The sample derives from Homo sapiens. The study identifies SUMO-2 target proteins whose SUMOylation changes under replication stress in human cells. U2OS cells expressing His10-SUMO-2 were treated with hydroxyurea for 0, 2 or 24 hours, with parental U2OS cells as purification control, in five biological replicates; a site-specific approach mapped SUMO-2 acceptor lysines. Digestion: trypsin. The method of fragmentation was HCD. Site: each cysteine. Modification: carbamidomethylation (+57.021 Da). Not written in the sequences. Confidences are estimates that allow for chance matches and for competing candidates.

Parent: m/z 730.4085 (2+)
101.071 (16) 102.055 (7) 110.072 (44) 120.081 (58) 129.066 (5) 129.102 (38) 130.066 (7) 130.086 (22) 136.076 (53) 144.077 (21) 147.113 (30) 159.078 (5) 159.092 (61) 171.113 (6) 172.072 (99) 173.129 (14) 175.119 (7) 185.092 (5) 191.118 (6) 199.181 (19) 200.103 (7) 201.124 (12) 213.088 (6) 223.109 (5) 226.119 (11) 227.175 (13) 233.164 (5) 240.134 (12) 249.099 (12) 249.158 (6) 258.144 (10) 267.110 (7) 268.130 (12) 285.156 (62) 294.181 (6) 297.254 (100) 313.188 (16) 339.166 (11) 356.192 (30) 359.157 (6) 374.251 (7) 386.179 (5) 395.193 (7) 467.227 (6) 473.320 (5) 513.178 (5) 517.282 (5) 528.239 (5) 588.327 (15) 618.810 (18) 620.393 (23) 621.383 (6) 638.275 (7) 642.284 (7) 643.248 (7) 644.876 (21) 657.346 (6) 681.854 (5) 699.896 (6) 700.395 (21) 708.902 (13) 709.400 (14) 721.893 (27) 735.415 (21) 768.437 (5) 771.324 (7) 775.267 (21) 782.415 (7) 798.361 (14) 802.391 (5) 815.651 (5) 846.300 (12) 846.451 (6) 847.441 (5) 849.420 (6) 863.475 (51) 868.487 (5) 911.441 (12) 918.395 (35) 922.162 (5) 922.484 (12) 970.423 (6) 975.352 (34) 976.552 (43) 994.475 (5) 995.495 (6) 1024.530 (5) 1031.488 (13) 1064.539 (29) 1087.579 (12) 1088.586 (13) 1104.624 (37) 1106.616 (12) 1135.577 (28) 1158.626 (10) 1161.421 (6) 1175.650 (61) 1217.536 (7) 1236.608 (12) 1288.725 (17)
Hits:
1. [+43.0058]-QIAQLQDFVRAK	near certain, 99%
Formula: C64H106N20O19
Monoisotopic mass: 1458.7943 Da
Precursor mass error: +5.6 ppm
Organism: Homo sapiens
Measured neutral mass: 1458.802 Da
Residues whose order the peaks leave open: R10-A11
Matched peaks: Imm-Q at 101.07, Imm-F at 120.08, y_1-H2O at 129.10, y_1-NH3 at 130.09, a_1 at 144.08, y_1 at 147.11, b_1 at 172.07, int AQ at 200.10, y_2-NH3 at 201.12, b_2-NH3 at 268.13, b_2 at 285.16, int IAQ at 313.19, b_3-NH3 at 339.17, b_3 at 356.19, y_3 at 374.25, b_4-NH3 at 467.23, y_4 at 473.32, y_10++ at 588.33, y_5 at 620.39, y_11++ at 644.88, b_11++ at 657.35, prec-NH3++ at 721.89, y_6 at 735.42, y_7-NH3 at 846.45, y_7 at 863.48, y_8 at 976.55, y_9-NH3 at 1087.58, y_9-NH3 isotope at 1088.59, y_9 at 1104.62, y_10-NH3 at 1158.63, y_10 at 1175.65, y_11 at 1288.73